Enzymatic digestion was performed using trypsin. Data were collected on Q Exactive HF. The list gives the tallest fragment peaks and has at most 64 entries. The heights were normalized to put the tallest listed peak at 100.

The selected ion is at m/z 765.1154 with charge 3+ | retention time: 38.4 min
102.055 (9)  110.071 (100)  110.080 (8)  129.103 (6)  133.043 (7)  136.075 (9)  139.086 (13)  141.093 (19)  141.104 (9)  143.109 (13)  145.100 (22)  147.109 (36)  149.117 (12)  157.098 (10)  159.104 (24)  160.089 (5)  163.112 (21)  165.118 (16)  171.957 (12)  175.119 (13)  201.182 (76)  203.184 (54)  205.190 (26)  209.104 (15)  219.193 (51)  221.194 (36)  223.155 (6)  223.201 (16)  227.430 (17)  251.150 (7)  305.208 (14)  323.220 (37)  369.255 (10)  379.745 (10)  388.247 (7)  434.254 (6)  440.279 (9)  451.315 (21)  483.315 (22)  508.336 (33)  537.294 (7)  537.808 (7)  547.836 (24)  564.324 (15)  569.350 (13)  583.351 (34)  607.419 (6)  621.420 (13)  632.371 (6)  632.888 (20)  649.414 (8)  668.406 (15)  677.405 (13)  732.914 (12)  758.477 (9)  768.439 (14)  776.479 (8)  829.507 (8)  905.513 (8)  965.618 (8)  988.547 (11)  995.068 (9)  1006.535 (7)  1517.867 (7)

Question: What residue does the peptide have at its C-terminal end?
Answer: Lysine [K].

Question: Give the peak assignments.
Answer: 451.315 y1, 508.336 y2, 621.420 y3, 758.477 y4, 379.745 y4^2, 829.507 y5, 369.255 b1^2, 965.618 b3, 483.315 b3^2, 547.836 b4^2, 583.351 b5^2, 632.888 b6^2, 668.406 b7^2, 732.914 b8^2, 768.439 b9^2, 1517.867 b9-H2O, 102.055 E immonium, 110.071 H immonium, 305.208 intact tag

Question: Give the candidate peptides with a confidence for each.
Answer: [iTRAQ8plex]-K[iTRAQ8plex]LDEAVAEAHLGK[iTRAQ8plex]
Probability correct: 90%

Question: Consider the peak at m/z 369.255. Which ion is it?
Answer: m/z 369.255 is labelled b1^2, which refers to the first residue (K), charge 2+.

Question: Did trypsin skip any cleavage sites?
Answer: Missed cleavage count: 1; located after K1.

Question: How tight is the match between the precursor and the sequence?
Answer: -14.2 ppm, based on a calculated m/z of 765.1263.

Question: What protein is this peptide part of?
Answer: Adenosylhomocysteinase (A0A8C2R8N4), residues 450 to 462 (other genes whose proteins hold it: 3).